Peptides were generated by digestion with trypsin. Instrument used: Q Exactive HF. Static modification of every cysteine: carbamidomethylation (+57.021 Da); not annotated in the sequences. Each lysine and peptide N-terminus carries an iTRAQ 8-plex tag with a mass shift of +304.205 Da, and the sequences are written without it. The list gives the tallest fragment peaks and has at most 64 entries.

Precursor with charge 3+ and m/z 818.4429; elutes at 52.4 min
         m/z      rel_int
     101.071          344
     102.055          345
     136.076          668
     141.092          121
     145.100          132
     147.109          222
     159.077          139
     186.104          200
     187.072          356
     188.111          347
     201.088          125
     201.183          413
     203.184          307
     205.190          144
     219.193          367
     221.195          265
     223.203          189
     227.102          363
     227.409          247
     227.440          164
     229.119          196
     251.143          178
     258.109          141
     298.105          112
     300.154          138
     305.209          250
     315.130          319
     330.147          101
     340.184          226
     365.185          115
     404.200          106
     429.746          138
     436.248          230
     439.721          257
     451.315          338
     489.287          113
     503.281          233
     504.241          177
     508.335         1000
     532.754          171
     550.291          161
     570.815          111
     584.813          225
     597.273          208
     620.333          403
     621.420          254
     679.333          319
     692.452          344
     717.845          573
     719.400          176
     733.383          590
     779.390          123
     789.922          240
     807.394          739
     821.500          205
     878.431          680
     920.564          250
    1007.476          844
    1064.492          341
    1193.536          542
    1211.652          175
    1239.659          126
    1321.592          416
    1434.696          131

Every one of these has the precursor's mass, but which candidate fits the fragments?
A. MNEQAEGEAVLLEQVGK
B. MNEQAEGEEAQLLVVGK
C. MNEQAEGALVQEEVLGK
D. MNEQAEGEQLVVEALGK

Choice D, MNEQAEGEQLVVEALGK. b and y ions matched: 10 for A, 10 for B, 10 for C and 16 for D.

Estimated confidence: confident, 99%
Annotation:
451.315	y_1
508.335	y_2
621.420	y_3
692.452	y_4
821.500	y_5
920.564	y_6
436.248	b_1
550.291	b_2
679.333	b_3
807.394	b_4
878.431	b_5
1007.476	b_6
1064.492	b_7
1193.536	b_8
1321.592	b_9
1434.696	b_10
258.109	int(AEG)
300.154	int(VEA)
315.130	int(GEQ)
101.071	imm. Q
102.055	imm. E
305.209	intact tag